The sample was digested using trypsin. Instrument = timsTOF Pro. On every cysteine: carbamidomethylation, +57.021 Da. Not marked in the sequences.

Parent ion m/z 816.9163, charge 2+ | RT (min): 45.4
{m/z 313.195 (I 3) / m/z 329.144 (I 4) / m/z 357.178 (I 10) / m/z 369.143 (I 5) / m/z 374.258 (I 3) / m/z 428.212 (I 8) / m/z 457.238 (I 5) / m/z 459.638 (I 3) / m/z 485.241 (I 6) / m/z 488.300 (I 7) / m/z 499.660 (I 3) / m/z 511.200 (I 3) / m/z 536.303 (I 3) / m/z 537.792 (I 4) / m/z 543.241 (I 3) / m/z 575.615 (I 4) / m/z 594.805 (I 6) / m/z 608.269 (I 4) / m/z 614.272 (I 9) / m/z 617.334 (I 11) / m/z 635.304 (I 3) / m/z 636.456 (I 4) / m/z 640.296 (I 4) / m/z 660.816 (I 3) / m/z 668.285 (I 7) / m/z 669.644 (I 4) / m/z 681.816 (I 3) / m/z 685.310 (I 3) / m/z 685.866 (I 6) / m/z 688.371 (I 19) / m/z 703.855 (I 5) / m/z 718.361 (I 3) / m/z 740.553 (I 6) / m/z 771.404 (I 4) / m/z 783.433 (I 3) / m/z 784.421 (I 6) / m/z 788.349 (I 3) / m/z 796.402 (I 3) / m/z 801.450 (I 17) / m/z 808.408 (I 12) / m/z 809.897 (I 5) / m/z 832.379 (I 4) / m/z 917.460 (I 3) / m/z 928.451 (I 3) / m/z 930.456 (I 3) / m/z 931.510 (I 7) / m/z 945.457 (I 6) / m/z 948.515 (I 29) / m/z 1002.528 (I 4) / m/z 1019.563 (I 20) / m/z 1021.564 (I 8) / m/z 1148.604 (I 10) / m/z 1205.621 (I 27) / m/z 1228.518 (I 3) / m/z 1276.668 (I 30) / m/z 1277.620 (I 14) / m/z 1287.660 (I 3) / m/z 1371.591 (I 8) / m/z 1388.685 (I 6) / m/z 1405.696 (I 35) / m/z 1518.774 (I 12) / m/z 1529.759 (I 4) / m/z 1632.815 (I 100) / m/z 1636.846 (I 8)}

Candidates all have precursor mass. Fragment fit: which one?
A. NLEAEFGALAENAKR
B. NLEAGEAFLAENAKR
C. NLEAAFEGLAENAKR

Pick B, NLEAGEAFLAENAKR.

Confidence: 99%
Marked peaks: 329.144 is AGEA internal | 357.178 is b3 | 374.258 is y3 | 428.212 is b4 | 457.238 is a5 | 485.241 is b5 | 488.300 is y4 | 594.805 is y11-NH3++ | 614.272 is b6 | 617.334 is y5 | 668.285 is b7-NH3 | 685.310 is b7 | 688.371 is y6 | 783.433 is y7-H2O | 784.421 is y7-NH3 | 801.450 is y7 | 808.408 is precursor-NH3++ | 832.379 is b8 | 928.451 is b9-NH3 | 931.510 is y8-NH3 | 945.457 is b9 | 948.515 is y8 | 1002.528 is y9-NH3 | 1019.563 is y9 | 1148.604 is y10 | 1205.621 is y11 | 1276.668 is y12 | 1388.685 is y13-NH3 | 1405.696 is y13 | 1518.774 is y14